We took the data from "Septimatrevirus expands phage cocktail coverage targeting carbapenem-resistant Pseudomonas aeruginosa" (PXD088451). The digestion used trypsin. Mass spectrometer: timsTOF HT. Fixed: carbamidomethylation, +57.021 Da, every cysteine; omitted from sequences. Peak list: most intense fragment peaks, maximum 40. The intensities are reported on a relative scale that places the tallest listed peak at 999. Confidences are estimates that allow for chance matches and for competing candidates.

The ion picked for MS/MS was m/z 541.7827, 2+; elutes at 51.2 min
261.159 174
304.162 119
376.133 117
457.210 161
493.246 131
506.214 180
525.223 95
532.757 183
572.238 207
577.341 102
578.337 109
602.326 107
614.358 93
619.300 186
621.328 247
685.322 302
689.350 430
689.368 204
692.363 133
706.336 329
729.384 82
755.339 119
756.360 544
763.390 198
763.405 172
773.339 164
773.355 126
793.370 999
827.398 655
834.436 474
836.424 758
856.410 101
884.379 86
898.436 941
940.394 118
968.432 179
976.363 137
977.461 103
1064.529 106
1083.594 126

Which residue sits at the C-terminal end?
K, that is, lysine.

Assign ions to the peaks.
[(457.210, "y3+"), (572.238, "y4+"), (621.328, "y5-CH4SO+"), (685.322, "y5+"), (692.363, "y6-CH4SO+"), (756.360, "y6+"), (827.398, "y7+"), (834.436, "y8-CH4SO+"), (898.436, "y8+")]

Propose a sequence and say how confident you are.
#1 AIAAALDM[Oxidation]YK | 99%

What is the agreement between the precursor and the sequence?
A theoretical m/z of 541.7812 puts the error at +2.8 ppm.